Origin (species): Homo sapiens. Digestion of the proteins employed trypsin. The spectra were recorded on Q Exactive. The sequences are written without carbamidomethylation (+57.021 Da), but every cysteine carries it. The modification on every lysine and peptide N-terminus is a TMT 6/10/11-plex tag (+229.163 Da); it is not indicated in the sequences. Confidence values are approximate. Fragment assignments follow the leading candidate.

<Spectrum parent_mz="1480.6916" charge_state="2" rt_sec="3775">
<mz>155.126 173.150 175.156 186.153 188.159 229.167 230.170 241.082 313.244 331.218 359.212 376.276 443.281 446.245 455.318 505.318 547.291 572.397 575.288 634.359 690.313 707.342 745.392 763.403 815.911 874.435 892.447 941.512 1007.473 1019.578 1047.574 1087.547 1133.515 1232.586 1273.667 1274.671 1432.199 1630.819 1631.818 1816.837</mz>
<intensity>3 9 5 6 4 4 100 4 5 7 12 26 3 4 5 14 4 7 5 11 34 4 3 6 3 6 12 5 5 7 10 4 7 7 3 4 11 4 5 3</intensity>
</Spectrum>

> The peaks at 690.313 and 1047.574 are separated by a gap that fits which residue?
Gap of 357.261 observed, consistent with residue mass 357.258 for lysine (K) with a TMT 6/10/11-plex tag.

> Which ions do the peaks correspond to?
230.170 whole tag; 331.218 a1; 359.212 b1; 376.276 y1; 446.245 b2; 455.318 int. KP; 505.318 y2; 547.291 a3; 575.288 b3; 634.359 y3; 690.313 b4; 745.392 y4-H2O; 763.403 y4; 815.911 b10++; 874.435 y5-H2O; 892.447 y5; 1007.473 y6; 1019.578 a5; 1047.574 b5; 1133.515 y8-H3PO4; 1232.586 y9-H3PO4; 1273.667 b7; 1274.671 b7 iso1; 1630.819 b10; 1631.818 b10 iso1

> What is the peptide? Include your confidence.
ESEDKPEIEDVGS[Phospho]DEEEEK
How sure: 99%
Alternative assignments: -

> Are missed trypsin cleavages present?
None.

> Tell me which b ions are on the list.
b1, b2, b3, b4, b5, b7 and b10.

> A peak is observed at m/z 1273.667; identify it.
The signal at m/z 1273.667 corresponds to b7, namely the first 7 residues (ESEDKPE), charge 1+.

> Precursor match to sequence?
The m/z should be 1480.6913 in theory, so the error is +0.2 ppm.